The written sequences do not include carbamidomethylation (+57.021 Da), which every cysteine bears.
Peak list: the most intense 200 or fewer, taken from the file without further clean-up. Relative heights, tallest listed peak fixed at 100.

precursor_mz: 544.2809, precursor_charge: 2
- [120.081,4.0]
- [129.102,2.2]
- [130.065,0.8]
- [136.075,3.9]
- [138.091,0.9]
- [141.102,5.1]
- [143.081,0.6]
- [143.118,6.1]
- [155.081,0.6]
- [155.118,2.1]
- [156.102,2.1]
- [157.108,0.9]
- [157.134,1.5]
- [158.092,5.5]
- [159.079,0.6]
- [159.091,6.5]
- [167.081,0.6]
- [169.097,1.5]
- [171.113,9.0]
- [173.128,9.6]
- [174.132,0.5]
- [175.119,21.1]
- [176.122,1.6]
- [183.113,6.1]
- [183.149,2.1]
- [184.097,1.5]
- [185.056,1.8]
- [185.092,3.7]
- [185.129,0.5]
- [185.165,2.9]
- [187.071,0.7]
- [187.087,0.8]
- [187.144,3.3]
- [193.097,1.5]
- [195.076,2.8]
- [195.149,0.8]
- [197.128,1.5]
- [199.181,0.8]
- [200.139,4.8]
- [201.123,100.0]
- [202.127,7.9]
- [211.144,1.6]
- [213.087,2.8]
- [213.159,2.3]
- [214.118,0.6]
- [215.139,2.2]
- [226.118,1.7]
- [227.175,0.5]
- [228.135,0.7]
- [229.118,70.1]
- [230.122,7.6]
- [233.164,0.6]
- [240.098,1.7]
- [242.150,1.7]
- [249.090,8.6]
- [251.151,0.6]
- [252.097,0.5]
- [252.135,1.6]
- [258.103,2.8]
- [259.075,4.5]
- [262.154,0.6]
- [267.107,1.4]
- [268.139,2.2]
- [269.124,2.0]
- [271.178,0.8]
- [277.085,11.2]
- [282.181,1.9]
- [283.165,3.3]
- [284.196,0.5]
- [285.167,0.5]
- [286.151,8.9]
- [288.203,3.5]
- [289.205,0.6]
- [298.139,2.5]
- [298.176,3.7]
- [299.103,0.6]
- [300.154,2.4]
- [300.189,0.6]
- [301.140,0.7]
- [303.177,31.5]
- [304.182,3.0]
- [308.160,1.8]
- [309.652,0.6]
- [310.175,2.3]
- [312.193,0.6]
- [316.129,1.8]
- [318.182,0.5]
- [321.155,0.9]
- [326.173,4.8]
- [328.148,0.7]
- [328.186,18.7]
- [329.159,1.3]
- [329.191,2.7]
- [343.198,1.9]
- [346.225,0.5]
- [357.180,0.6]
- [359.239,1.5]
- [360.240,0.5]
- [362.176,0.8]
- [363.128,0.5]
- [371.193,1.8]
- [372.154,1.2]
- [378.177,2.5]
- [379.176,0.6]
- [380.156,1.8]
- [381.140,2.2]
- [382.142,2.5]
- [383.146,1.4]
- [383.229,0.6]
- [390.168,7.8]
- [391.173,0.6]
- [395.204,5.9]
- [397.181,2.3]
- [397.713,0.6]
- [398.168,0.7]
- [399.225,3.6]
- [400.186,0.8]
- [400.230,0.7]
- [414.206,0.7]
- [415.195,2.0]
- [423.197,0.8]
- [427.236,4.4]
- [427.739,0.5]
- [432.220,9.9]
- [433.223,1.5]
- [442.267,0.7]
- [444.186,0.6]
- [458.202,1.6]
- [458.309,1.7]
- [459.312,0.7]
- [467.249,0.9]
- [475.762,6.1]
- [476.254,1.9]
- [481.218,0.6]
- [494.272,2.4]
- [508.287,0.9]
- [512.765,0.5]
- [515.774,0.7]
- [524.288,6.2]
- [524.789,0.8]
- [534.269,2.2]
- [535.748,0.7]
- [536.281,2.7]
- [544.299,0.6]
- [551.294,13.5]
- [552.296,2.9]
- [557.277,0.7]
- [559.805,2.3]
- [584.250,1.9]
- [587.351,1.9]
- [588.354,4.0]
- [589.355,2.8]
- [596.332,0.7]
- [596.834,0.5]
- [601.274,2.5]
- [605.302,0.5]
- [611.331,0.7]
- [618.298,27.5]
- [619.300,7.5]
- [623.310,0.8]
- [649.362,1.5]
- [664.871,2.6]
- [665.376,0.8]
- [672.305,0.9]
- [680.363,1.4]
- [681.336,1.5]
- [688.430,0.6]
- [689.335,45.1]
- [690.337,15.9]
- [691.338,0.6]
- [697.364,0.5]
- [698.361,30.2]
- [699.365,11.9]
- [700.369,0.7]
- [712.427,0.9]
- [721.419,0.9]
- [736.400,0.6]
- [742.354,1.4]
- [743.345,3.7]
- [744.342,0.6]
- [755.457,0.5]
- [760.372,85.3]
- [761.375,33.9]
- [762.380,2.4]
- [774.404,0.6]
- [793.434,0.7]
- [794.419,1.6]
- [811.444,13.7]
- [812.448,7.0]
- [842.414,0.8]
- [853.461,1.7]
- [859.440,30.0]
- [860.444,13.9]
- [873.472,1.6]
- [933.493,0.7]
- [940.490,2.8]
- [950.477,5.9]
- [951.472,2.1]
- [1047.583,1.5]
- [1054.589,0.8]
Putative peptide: DLVAAWEQR
Estimated confidence: firm
Calculated mass: 1086.5458 Da
Matched intensity: 64%
Backbone bonds with an ion: 7 of 8
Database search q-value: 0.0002
Protein: Mycocerosic acid synthase-like polyketide synthase (pks5, O53901)
Location: 716-724
Species: Mycobacterium tuberculosis
Neutral mass: 1086.547 Da
Stretches of unproven order: D1-L2
Peak identities: y1+ 175.12; y2+ 303.18; y3+ 432.22; y4+ 618.30; y4++ 309.65; y5+ 689.34; y6+ 760.37; y7+ 859.44; b2+ 229.12; b3+ 328.19; b4+ 399.23; y1-H2O+ 157.11; y1-NH3+ 158.09; y2-H2O+ 285.17; y2-NH3+ 286.15; y3-H2O+ 414.21; y3-NH3+ 415.20; y4-NH3+ 601.27; y4-NH3++ 301.14; y5-NH3+ 672.31; y6-NH3+ 743.35; y7-NH3+ 842.41; b3-H2O+ 310.18; a2+ 201.12; a3+ 300.19; int(AA) 143.08; int(VA-CO) 143.12; int(VA) 171.11; int(LV-CO) 185.17; int(LV) 213.16; int(EQ-H2O) 240.10; int(VAA) 242.15; int(EQ) 258.10; int(LVA) 284.20; int(WE) 316.13; int(AAW) 329.16; int(WEQ) 444.19; int(AAWE) 458.20; immonium W 159.09; y1+ iso1 176.12; a2+ iso1 202.13; b2+ iso1 230.12; y2+ iso1 304.18; b3+ iso1 329.19; b4+ iso1 400.23; y3+ iso1 433.22; y4+ iso1 619.30; y5+ iso1 690.34; y5+ iso2 691.34; y6-NH3+ iso1 744.34; y6+ iso1 761.38; y6+ iso2 762.38; y7+ iso1 860.44

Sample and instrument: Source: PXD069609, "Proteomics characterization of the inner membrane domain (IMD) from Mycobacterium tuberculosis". Sample species: Mycobacterium tuberculosis TBR27. Sample details: material: inner membrane domain fraction; medium: Middlebrook 7H9 with OADC. Proteolytic enzyme: trypsin. The experiment used Q Exactive as its mass spectrometer.